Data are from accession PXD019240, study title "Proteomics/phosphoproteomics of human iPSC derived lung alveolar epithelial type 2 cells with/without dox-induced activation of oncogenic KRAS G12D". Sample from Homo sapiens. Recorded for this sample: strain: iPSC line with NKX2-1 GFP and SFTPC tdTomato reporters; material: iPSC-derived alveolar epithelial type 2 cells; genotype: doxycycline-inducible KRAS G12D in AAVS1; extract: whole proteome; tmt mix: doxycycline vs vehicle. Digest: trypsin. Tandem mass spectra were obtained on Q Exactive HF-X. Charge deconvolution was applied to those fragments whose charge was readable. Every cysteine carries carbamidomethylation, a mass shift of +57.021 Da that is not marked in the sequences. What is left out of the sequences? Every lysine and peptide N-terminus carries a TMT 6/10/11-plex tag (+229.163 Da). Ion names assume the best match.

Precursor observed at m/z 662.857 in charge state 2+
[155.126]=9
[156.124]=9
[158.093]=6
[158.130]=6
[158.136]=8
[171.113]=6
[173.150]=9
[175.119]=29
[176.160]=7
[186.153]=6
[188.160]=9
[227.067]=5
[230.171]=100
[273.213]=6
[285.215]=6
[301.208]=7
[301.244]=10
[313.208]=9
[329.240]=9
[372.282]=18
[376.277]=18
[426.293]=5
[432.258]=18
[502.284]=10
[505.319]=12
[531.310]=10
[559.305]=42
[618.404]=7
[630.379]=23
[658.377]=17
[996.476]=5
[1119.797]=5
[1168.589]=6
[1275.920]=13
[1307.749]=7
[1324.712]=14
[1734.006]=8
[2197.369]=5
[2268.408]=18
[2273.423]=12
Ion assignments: 175.119 [y1 +R]; 432.258 [y4 +GTV]; 996.476 [y10]; 329.240 [b1 +V]; 158.093 [y1-NH3]; 301.244 [a1]; 1324.712 [parent]; 230.171 [whole tag]
First choice: VFSSGADGTVR [0.75]